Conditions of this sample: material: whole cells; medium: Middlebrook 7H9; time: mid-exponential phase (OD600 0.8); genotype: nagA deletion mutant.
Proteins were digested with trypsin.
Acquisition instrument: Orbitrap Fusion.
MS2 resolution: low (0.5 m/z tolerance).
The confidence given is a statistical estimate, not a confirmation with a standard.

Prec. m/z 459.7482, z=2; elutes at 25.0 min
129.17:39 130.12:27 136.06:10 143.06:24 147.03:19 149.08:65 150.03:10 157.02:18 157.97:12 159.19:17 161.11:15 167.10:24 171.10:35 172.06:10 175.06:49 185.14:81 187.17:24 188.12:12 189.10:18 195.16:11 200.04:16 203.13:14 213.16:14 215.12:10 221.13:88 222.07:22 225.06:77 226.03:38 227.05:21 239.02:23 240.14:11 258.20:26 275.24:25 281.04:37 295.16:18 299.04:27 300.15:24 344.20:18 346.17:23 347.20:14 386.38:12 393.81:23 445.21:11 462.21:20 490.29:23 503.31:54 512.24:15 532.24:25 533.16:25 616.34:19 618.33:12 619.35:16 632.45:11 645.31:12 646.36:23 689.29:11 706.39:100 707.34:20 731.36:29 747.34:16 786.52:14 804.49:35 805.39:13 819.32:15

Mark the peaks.
175.06 = y1, 490.29 = y4, 619.35 = y5, 706.39 = y6, 819.32 = y7, 213.16 = b2, 645.31 = b6, 157.02 = y1-18, 344.20 = y3-17, 195.16 = b2-18, 185.14 = a2, 707.34 = y6 isotope

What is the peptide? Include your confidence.
1. VLSEESVR 99%

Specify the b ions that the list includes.
b2 and b6.

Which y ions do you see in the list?
y1, y4, y5, y6 and y7.

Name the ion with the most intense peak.
At m/z 706.39 the ion is y6, which denotes the last 6 residues (SEESVR), charge 1+.